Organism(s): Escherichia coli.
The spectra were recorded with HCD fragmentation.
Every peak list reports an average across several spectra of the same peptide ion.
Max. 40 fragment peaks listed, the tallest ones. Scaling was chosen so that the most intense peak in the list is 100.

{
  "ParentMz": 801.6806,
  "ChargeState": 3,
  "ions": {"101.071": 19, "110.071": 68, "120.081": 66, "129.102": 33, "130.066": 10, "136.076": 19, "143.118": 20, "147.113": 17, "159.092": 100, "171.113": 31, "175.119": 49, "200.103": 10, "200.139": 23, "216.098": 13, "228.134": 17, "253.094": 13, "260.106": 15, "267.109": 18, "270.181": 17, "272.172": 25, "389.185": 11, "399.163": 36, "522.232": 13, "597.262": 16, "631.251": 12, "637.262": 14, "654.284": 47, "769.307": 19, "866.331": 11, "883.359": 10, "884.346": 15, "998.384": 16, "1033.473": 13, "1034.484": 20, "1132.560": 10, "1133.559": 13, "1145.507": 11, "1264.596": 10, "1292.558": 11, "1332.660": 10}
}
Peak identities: y3 +HEN = 399.16, y5 +PT = 597.26, y6 +G = 654.28, y7 +N[Deamidated] = 769.31, y8 +N = 883.36, y9 +N[Deamidated] = 998.38, b2 +LG = 171.11, b10 = 1145.51, b11 +F = 1292.56, y6-NH3 = 637.26, y8-NH3 = 866.33, a2 = 143.12, int SQ = 216.10, int HD = 253.09, int HE = 267.11, immonium Q = 101.07, immonium H = 110.07, immonium F = 120.08, immonium Y = 136.08, immonium W = 159.09
Match: LGWSQYHDTGFIN[Deamidated]NN[Deamidated]GPTHEN [moderate, 65%]; LGWSQYHDTGFINN[Deamidated]N[Deamidated]GPTHEN [very weak, 20%]
Positional isomers that this scan does not fully resolve.
Protein match: Outer membrane protein A (ompA, P0A910); Species: Escherichia coli